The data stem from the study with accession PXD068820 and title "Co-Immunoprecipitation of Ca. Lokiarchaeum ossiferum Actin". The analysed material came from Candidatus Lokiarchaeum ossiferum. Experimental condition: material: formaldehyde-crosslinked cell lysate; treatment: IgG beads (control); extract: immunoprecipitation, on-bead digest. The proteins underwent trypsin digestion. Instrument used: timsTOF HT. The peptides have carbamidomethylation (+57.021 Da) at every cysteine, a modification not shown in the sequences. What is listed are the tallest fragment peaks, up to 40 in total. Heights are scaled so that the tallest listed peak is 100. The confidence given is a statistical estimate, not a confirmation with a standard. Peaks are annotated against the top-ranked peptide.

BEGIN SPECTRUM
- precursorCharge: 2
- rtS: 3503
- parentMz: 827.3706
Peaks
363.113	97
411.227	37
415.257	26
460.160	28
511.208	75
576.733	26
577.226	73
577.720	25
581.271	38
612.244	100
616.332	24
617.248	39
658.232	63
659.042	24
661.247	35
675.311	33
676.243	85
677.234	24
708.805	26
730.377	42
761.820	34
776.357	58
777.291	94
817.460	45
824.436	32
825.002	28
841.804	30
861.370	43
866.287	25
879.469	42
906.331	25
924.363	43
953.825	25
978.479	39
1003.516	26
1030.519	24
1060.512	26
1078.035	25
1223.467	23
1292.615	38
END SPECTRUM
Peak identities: 363.113 [b3] | 460.160 [b4] | 616.332 [y6] | 658.232 [b6-H2O] | 676.243 [b6] | 730.377 [y7] | 777.291 [b7] | 906.331 [b8-H2O] | 924.363 [b8] | 978.479 [y9] | 1223.467 [b11]
Possible identities:
* AMCPSETFNNALDAL: secure, 99%
Molecular formula: C69H108N18O25S2
Calculated mass: 1652.7174 Da
Precursor mass error: +5.6 ppm
Share of listed intensity explained: 34%
Bonds covered: 7 of 14
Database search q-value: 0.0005
Organism: Candidatus Lokiarchaeum
Observed mass: 1652.727 Da
Order not shown by the fragments: A1-C3, S5-E6, N10-A11, L12-L15